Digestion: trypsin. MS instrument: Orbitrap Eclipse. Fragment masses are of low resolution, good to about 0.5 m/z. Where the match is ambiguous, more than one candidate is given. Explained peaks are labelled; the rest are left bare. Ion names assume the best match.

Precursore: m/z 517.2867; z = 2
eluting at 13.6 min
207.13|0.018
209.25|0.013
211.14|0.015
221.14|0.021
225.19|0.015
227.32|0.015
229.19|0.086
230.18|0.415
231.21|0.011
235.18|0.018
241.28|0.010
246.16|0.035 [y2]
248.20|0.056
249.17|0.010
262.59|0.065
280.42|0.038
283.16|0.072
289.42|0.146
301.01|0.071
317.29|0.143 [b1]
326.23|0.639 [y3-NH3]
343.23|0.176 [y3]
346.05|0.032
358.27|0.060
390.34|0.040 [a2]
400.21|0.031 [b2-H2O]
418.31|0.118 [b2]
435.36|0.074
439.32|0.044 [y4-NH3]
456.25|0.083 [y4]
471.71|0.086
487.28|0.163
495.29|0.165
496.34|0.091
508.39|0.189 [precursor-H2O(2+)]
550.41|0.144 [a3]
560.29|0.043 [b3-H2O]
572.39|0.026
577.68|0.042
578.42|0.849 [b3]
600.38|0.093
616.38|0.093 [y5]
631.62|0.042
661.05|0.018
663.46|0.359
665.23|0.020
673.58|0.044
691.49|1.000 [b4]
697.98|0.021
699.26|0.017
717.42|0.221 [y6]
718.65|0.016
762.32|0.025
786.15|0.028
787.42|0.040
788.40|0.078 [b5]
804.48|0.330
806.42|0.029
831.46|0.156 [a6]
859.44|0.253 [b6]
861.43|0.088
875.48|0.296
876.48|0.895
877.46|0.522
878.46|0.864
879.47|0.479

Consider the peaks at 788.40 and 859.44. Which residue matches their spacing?
The difference is 71.04, which corresponds to alanine (A), residue mass 71.04.

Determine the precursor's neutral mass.
Take the m/z, subtract 1.00728, multiply what remains by 2, and you get 1032.559 Da.

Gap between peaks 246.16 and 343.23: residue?
Measured gap 97.07 versus residue mass 97.05: a match to proline (P).

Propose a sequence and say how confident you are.
1) [TMT6plex]-STC[Carbamidomethyl]LPAR (confidence 0.99)

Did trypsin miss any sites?
No.

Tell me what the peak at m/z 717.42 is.
The identity of the m/z 717.42 peak is y6: the last 6 residues (TCLPAR), charge 1+.